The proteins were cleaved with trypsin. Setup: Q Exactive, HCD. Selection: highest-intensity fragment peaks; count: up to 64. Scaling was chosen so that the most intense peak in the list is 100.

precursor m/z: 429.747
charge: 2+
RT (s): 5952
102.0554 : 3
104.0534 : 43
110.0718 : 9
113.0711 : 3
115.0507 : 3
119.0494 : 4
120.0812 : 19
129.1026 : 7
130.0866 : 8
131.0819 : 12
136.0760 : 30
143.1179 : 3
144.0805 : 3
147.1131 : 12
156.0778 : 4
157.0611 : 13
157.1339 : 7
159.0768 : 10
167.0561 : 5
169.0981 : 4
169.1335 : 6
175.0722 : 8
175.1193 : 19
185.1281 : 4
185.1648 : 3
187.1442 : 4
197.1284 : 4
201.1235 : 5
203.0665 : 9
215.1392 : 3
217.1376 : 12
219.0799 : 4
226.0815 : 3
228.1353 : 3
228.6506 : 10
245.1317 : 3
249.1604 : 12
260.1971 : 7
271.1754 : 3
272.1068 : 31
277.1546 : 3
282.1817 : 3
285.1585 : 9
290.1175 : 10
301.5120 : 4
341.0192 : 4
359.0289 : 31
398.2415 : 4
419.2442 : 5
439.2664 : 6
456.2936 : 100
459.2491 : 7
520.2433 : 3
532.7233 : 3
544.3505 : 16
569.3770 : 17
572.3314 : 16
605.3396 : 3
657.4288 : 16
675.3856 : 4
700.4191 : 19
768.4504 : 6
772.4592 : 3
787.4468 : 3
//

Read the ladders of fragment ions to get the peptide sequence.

Given a precursor m/z of 429.747 and a charge of 2+, the neutral mass equals 857.479 Da.

Here is the y series, read from the C-terminus and starting from water plus a proton (19.018):
y1 175.1193: +156.1015 = R
y(n) 456.2936: +281.1743 = a gap (residues unknown)
y(n) 569.3770: +113.0834 = L/I
y(n) 700.4191: +131.0421 = M
y(n) 787.4468: +87.0277 = S
Remaining mass between the last y ion and MH+: 71.04 = A

b ions read from the N-terminal end; the starting point is a proton (1.007):
b2 159.0768: +158.0695 = a mass that would fit A + S, or G + T
b3 290.1175: +131.0407 = M

What the steps support is ASML<gap 281.1743>R; they leave the rest open. Mass does not tell L from I, so L stands for either.

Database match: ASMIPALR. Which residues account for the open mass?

- PAL: calculated 281.174, observed 281.1743
The whole peptide comes to 857.479 Da, against 857.479 measured.

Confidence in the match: very high
Matched peaks: imm(M) = 104.0534, a2 = 131.0819, AL-CO internal = 157.1339, b2 = 159.0768, PA internal = 169.0981, y1 = 175.1193, AL internal = 185.1281, MI-CO internal = 217.1376, SM internal = 219.0799, y4^2 = 228.6506, MI internal = 245.1317, y2-NH3 = 271.1754, b3-H2O = 272.1068, IPA internal = 282.1817, b3 = 290.1175, y4-NH3 = 439.2664, y4 = 456.2936, y5 = 569.3770, y6 = 700.4191, y7 = 787.4468